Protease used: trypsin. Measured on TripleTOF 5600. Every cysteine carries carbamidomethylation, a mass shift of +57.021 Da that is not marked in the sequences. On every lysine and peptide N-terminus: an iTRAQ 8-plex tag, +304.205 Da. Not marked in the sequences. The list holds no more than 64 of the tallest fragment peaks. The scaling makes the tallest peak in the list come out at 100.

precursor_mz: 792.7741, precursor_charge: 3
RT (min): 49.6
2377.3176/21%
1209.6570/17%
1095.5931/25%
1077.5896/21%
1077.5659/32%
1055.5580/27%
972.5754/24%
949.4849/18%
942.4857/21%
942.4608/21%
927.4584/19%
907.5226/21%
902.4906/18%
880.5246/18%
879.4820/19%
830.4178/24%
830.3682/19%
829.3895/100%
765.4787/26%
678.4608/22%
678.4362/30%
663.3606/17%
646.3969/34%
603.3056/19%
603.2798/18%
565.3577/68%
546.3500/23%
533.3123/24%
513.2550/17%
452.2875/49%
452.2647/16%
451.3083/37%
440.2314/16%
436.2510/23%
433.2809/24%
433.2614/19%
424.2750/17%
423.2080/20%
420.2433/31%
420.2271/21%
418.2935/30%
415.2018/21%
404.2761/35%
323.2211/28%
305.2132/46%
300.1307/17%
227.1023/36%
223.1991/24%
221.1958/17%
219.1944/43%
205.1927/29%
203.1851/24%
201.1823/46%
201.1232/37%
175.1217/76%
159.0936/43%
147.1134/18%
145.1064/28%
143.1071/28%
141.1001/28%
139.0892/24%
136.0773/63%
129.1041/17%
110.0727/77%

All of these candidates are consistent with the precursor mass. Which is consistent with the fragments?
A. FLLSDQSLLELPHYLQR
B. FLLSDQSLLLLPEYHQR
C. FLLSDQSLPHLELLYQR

Candidate B: FLLSDQSLLLLPEYHQR. Counting the matched b and y ions gives 8 for A, 13 for B and 7 for C.

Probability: 0.99
Marked peaks: y6 (829.3895), immonium H (110.0727), y1 (175.1217), b2 (565.3577), immonium Y (136.0773), b1 (452.2875), intact tag (305.2132), y8 (1055.5580), b4 (765.4787), b7 (1095.5931), b3 (678.4608), y6²⁺ (415.2018), b7-H2O (1077.5896), y7 (942.4857), y3-NH3 (423.2080), y4 (603.3056), b5 (880.5246), y3 (440.2314)